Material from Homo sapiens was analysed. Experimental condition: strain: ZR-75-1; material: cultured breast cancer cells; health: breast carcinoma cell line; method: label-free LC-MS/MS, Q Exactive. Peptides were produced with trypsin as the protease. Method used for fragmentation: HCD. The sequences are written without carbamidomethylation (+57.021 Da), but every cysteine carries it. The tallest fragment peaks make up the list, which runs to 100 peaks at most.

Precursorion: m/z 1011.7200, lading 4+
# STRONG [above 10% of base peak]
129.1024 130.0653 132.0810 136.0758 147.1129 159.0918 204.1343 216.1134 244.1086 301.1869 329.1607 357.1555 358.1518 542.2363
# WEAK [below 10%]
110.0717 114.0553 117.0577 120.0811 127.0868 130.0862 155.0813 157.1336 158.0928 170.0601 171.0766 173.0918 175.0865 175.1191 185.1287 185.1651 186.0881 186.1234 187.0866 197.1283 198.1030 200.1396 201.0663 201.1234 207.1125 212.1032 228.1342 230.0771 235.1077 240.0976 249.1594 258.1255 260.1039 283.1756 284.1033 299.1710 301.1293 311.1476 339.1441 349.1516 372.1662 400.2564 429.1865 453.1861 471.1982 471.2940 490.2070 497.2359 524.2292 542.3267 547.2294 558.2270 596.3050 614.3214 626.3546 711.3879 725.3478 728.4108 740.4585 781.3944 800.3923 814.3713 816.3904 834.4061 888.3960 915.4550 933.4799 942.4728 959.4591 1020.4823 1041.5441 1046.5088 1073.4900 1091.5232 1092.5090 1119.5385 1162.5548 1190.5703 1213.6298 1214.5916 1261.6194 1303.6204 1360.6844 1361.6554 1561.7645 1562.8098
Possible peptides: {"MAGWN[+0.9840]AYIDNLMADGTCQDAAIVGYKDSPSVWAAVPGK": 0.35, "MAGWNAYIDN[+0.9840]LMADGTCQDAAIVGYKDSPSVWAAVPGK": 0.30, "MAGWNAYIDNLMADGTCQ[+0.9840]DAAIVGYKDSPSVWAAVPGK": 0.15, "MAGWNAYIDNLMADGTCQDAAIVGYKDSPSVWAAVPGK isolated at M+1": 0.10}
Species: Homo sapiens
Identified fragments under the best match:
* 147.11 = y1
* 204.13 = y2
* 301.19 = y3
* 400.26 = y4
* 471.29 = y5
* 542.33 = y6
* 728.41 = y7
* 1213.63 = y12
* 781.39 = y15^2+
* 260.10 = b3
* 129.10 = y1-18
* 130.09 = y1-17
* 186.12 = y2-18
* 283.18 = y3-18
* 711.39 = y7-17
* 175.09 = a2
* 127.09 = int. PG-28
* 155.08 = int. PG
* 157.13 = int. AI-28
* 185.13 = int. AI
* 197.13 = int. VP
* 200.14 = int. NL-28
* 207.11 = int. AY-28
* 216.11 = int. GW-28
* 228.13 = int. NL
* 230.08 = int. DN
* 235.11 = int. AY
* 244.11 = int. GW
* 258.13 = int. WA
* 329.16 = int. WAA
* 136.08 = Y immonium
* 159.09 = W immonium